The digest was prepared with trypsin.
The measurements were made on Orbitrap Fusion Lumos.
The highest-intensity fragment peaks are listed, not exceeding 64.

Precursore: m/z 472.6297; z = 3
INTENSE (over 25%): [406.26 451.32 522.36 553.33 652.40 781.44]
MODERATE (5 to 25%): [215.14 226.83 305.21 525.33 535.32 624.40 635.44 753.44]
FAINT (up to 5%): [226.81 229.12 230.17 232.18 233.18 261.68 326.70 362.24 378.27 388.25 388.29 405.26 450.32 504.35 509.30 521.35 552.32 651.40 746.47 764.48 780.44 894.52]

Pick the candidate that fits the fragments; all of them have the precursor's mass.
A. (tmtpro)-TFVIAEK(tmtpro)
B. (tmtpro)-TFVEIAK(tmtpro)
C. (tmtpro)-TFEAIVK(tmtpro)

Choose B, (tmtpro)-TFVEIAK(tmtpro).

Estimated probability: 99%
Labelled peaks: y1 (451.32), y2 (522.36), y2²⁺ (261.68), y3 (635.44), y4 (764.48), b1 (406.26), b2 (553.33), b3 (652.40), b4 (781.44), b5 (894.52), y2-H2O (504.35), y4-H2O (746.47), b2-H2O (535.32), a1 (378.27), a2 (525.33), a3 (624.40), a4 (753.44), VE internal (229.12), whole tag (305.21)